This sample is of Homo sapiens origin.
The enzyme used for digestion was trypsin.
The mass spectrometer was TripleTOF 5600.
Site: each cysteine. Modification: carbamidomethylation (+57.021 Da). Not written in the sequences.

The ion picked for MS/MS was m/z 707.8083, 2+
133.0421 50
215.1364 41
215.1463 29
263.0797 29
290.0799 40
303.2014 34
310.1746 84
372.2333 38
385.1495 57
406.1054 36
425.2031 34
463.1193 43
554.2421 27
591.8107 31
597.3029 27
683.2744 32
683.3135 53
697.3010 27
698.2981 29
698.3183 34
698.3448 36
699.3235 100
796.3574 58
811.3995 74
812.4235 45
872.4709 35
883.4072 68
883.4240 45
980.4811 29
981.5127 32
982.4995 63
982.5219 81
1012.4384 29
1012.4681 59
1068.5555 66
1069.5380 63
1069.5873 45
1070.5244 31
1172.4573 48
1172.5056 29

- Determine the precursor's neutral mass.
  1413.602 Da, from (m/z − 1.00728) × 2.

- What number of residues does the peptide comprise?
  Its length is 11 residues.

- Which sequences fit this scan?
  ELCESLEEDYK
Chance of being right: 99%

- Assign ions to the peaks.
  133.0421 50 C(cam) immonium
215.1364 41 a2
215.1463 29 unassigned
263.0797 29 unassigned
290.0799 40 unassigned
303.2014 34 unassigned
310.1746 84 y2
372.2333 38 unassigned
385.1495 57 b3-18
406.1054 36 unassigned
425.2031 34 y3
463.1193 43 unassigned
554.2421 27 y4
591.8107 31 unassigned
597.3029 27 unassigned
683.2744 32 y5
683.3135 53 unassigned
697.3010 27 unassigned
698.2981 29 unassigned
698.3183 34 unassigned
698.3448 36 unassigned
699.3235 100 unassigned
796.3574 58 y6
811.3995 74 unassigned
812.4235 45 unassigned
872.4709 35 unassigned
883.4072 68 y7
883.4240 45 unassigned
980.4811 29 unassigned
981.5127 32 unassigned
982.4995 63 unassigned
982.5219 81 unassigned
1012.4384 29 y8
1012.4681 59 unassigned
1068.5555 66 unassigned
1069.5380 63 unassigned
1069.5873 45 unassigned
1070.5244 31 unassigned
1172.4573 48 y9
1172.5056 29 unassigned